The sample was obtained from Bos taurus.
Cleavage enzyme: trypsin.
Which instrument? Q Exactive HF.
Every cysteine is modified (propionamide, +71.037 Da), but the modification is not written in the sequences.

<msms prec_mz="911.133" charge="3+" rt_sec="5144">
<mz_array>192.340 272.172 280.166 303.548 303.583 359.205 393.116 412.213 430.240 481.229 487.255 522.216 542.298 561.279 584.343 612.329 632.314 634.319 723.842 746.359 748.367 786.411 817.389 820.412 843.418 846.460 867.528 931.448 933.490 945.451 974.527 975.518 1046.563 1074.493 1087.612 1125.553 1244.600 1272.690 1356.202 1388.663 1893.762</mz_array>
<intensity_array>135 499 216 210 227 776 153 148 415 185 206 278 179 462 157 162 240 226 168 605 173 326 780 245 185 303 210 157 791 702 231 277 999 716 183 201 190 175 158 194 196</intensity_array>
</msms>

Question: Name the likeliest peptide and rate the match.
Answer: FPFIEWIIPSLGSGLEQANAMASPR
Match probability: 99%

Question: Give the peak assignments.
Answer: 272.172 -> y2; 359.205 -> y3; 430.240 -> y4; 487.255 -> PFIE internal; 542.298 -> IEWI internal; 561.279 -> y5; 632.314 -> y6; 634.319 -> b5; 746.359 -> y7; 786.411 -> PFIEWI internal; 817.389 -> y8; 820.412 -> b6; 843.418 -> y17++; 933.490 -> b7; 945.451 -> y9; 1046.563 -> b8; 1074.493 -> y10; 1244.600 -> y12; 1388.663 -> y14

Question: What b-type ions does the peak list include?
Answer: b5, b6, b7 and b8.